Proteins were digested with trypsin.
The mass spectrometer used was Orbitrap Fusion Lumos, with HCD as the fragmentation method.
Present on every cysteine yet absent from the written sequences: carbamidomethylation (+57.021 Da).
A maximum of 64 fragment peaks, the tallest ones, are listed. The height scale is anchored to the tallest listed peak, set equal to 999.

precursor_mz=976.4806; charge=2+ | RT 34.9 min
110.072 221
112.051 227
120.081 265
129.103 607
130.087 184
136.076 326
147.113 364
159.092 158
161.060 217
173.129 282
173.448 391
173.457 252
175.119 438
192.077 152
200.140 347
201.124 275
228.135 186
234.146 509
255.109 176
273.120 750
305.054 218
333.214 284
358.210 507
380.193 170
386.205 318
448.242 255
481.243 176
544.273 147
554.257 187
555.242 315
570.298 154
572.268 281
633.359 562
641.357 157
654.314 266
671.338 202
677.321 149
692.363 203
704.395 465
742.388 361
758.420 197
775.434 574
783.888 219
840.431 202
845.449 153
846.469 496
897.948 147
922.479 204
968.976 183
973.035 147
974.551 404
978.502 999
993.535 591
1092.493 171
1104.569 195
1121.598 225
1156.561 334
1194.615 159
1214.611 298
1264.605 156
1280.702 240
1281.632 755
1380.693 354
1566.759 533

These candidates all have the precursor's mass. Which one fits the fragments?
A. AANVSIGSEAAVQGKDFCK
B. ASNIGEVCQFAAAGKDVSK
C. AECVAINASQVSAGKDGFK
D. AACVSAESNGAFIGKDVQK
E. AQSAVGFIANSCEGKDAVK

Answer: B

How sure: near certain, 99%
Fragment annotation: 147.11 y1, 234.15 y2, 333.21 y3, 448.24 y4, 633.36 y6, 704.40 y7, 775.43 y8, 846.47 y9, 993.54 y10, 1121.60 y11, 1281.63 y12, 1380.69 y13, 1566.76 y15, 783.89 y15(2+), 840.43 y16(2+), 273.12 b3, 386.21 b4, 572.27 b6, 671.34 b7, 129.10 y1-H2O, 130.09 y1-NH3, 1104.57 y11-NH3, 1264.61 y12-NH3, 255.11 b3-H2O, 554.26 b6-H2O, 555.24 b6-NH3, 654.31 b7-NH3, 358.21 a4, 544.27 a6, 200.14 internal NI-CO, 228.14 internal NI, 120.08 Imm-F